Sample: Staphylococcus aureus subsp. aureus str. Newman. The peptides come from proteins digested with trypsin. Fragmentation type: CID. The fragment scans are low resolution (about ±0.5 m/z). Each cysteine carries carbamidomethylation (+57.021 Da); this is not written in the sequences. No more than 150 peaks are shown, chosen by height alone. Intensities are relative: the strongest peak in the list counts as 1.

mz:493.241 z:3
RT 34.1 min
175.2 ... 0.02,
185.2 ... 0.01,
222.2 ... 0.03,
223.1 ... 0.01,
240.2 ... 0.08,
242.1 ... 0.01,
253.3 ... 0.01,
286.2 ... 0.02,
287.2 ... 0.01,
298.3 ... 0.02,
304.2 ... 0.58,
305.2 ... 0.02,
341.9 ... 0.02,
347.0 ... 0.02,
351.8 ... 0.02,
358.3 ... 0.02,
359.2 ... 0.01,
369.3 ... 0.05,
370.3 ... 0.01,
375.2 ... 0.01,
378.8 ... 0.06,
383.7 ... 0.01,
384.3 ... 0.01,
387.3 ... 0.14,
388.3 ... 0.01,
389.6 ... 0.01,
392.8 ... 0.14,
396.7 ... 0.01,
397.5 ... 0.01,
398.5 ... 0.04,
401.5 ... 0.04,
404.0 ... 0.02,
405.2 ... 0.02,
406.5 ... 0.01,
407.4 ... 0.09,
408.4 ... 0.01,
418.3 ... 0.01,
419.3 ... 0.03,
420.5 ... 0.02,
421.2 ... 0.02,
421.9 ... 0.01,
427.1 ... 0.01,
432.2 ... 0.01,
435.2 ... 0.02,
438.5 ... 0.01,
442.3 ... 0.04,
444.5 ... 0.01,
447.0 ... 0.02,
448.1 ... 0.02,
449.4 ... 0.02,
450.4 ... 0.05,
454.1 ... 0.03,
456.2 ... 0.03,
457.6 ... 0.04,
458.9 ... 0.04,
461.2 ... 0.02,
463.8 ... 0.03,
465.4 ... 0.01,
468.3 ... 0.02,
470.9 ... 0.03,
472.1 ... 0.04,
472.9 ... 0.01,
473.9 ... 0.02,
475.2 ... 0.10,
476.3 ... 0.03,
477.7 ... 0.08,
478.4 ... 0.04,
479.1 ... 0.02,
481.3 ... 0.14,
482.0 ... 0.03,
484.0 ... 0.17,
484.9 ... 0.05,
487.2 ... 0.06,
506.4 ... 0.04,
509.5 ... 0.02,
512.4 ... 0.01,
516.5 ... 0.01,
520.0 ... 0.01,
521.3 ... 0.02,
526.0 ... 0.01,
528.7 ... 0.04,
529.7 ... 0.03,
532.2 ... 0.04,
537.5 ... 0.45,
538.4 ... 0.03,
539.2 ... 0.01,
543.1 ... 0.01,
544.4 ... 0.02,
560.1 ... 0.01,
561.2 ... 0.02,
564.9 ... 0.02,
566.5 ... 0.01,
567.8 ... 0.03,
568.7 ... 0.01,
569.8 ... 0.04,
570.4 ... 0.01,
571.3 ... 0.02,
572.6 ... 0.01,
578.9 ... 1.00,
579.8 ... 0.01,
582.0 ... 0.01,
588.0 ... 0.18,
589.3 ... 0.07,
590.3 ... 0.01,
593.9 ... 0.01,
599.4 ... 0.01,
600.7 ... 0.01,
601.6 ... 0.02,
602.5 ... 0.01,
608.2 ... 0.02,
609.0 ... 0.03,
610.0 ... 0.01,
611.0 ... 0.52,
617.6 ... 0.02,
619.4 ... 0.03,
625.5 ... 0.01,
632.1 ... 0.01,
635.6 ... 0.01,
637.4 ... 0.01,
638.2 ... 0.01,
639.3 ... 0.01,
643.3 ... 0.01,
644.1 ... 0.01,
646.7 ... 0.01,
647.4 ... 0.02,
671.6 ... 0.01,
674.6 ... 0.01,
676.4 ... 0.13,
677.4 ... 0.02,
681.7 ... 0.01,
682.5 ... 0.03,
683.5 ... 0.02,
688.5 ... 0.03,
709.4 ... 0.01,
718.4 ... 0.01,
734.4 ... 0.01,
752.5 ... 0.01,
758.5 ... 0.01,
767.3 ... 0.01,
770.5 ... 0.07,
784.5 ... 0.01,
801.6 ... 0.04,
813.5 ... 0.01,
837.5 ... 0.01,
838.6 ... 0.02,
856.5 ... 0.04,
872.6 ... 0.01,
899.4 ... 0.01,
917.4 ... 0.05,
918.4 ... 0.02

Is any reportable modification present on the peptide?
No.

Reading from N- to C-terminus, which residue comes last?
Arginine, symbol R.

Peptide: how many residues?
The peptide is 12 residues long.

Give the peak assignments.
y1 175.2; b2-H2O 240.2; y2 304.2; b3-H2O 387.3; b3-H2O isotope 388.3; b6-H2O++ 392.8; y7++ 407.4; y3 419.3; y4 506.4; y9++ 537.5; b10-H2O++ 578.9; b10++ 588.0; y10++ 611.0; y5 619.4; y6 676.4; y6 isotope 677.4

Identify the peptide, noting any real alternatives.
EKFPYHGLSDER (prob. 99%)

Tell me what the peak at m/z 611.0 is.
The signal at m/z 611.0 is annotated y10++: the last 10 residues (FPYHGLSDER), charge 2+.

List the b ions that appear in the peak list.
b10.

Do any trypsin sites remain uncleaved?
The count is 1, after K2.